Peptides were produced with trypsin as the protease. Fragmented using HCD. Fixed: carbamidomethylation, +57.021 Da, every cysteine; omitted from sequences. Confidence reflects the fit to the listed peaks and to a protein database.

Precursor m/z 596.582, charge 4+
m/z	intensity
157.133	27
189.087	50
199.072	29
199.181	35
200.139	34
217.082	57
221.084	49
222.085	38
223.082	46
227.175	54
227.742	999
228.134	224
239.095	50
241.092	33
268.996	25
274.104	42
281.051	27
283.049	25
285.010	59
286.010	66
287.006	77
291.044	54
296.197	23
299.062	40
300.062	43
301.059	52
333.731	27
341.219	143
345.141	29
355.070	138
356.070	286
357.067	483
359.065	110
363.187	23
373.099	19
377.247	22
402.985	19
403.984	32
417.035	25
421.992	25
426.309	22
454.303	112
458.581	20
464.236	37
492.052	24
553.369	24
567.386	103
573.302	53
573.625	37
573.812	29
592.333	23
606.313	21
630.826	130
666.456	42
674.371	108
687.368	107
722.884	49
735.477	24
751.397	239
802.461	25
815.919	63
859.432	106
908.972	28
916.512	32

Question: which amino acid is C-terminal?
K (lysine).

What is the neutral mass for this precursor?
That works out to 2382.299 Da: (m/z − 1.00728) × 4.

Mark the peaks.
y_3+ +SEK at 363.19; y_4+ +T at 464.24; y_6+ +PI at 674.37; y_7+ +K at 802.46; y_8+ +N at 916.51; y_11++ +DTQ at 630.83; y_12++ +I at 687.37; y_12+++ at 458.58; y_13++ +A at 722.88; y_14++ +G at 751.40; y_15++ +E at 815.92; y_16++ +S at 859.43; y_17++ +V at 908.97; y_17+++ at 606.31; b_2+ +LN at 228.13; b_3+ +I at 341.22; b_4+ +I at 454.30; b_5+ +I at 567.39; b_6+ +V at 666.46; b_7-H2O+ at 735.48; a_2+ at 200.14; a_4+ at 426.31; int SEG at 274.10; int DTQ at 345.14

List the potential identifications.
LNIIIVSEGAIDTQNKPITSEK
Estimated confidence: 0.99